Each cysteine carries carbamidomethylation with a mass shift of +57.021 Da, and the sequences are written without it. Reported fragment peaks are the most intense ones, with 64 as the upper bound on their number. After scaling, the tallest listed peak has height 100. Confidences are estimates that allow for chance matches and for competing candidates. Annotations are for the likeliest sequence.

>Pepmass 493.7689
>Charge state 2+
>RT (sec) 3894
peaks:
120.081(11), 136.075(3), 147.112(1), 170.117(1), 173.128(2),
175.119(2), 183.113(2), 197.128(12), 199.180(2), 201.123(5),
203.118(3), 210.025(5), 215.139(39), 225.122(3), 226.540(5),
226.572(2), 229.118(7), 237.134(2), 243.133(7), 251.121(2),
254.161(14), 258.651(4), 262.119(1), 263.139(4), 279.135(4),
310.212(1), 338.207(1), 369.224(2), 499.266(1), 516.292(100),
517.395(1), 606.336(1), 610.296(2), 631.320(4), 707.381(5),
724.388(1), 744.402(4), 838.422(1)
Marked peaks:
  120.081 imm(F)
  201.123 ID-CO internal
  215.139 a2
  225.122 b2-H2O
  229.118 ID internal
  243.133 b2
  254.161 PR internal
  258.651 y4++
  263.139 y2
  338.207 b3-H2O
  499.266 y4-NH3
  516.292 y4
  631.320 y5
  724.388 b6
  744.402 y6
Proposed sequence: EIIDPRPF (95%)
Elemental formula: C46H71N11O13
Theoretical neutral mass: 985.5233 Da
Bonds covered: 4 of 7
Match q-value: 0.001
From protein: GTPase (CBS1_02390, A0ABX5QQP5)
Residues: 348-355
Observed mass: 985.523 Da
Cleavage: one end was not made by the enzyme

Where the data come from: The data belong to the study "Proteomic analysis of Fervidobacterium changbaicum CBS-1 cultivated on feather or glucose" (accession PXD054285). The biological material was derived from Fervidobacterium changbaicum. Comparative shotgun proteomics of the thermophilic bacterium Fervidobacterium changbaicum CBS-1 grown anaerobically on chicken feather or glucose as sole carbon source. Cellular proteome and exoproteome were analysed to find enzymes involved in feather keratin degradation. Experimental condition: strain: CBS-1; genome: CP026721. Digestion was done with trypsin. Data were collected on Orbitrap Exploris 480.